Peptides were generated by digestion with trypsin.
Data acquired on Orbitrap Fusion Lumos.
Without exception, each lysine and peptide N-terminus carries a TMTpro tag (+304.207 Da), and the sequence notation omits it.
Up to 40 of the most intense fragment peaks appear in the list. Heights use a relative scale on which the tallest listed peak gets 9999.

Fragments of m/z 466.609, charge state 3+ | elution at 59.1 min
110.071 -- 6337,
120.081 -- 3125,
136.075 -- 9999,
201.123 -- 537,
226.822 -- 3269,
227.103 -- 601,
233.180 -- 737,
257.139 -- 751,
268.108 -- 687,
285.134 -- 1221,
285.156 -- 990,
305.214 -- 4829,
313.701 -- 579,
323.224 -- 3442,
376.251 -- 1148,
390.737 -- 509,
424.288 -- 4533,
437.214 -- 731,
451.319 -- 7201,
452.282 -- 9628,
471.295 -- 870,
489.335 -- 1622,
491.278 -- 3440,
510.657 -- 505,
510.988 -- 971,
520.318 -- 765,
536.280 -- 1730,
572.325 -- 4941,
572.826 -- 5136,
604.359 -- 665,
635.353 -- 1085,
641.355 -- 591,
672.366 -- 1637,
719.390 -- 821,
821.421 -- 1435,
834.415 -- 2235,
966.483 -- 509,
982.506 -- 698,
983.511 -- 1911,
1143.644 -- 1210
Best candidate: ADLDDIK - low; ADIDDLK - low
Precursor neutral mass: 1396.805 Da
Peak identities (best match):
451.319 y1
376.251 b1
491.278 b2
604.359 b3
719.390 b4
834.415 b5
305.214 tag ion